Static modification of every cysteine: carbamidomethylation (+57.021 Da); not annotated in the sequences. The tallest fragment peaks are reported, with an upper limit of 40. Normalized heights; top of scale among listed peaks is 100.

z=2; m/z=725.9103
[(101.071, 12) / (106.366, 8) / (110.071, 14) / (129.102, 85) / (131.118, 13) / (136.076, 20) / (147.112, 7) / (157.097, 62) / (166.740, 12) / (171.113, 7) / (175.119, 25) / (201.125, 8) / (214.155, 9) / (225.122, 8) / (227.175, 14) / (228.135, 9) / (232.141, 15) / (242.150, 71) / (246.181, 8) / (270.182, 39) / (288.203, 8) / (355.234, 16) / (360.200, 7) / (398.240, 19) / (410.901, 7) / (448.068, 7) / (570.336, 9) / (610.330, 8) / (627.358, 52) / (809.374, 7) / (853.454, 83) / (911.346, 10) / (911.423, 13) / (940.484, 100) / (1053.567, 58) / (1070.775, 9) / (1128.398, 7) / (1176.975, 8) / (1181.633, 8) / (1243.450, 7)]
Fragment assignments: y1 +R at 175.119, y2 +G at 232.141, y3 +Q at 360.200, y5 +PL at 570.336, y6 +G at 627.358, y8 +PE at 853.454, y9 +S at 940.484, y10 +I at 1053.567, y11 +Q at 1181.633, b1 +(carb)-I at 157.097, b2 +L at 270.182, b3 +Q at 398.240, y6-17 at 610.330, a1 at 129.102, internal IS at 201.125, internal LQ-28 at 214.155, internal LQ at 242.150, internal LQI at 355.234, imm. Q at 101.071
Proposed peptide: (carb)-ILQISPEGPLQGR
Conf.: very strong, 99%
Also possible: none
Mods: carbamylation on the N-terminus
Formula: C63H107N19O20
Calculated monoisotopic mass: 1449.7940 Da
Error: +8.3 ppm
Cleavages seen: 10 of 12
Protein: Dedicator of cytokinesis protein 10 (DOCK10, Q96BY6)
Measured neutral mass: 1449.806 Da
Order taken from the database: P6-E7, P9-L10

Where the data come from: The sample was taken from Homo sapiens. Conditions of this sample: clinical group: histologically normal; time: adult; material: CD4+ T cells; extract: basic reversed-phase peptide fractionation; method: basic reversed-phase fractionation, LTQ Orbitrap Velos; fraction: 16. The digestion used trypsin. MS2 fragmentation method: HCD.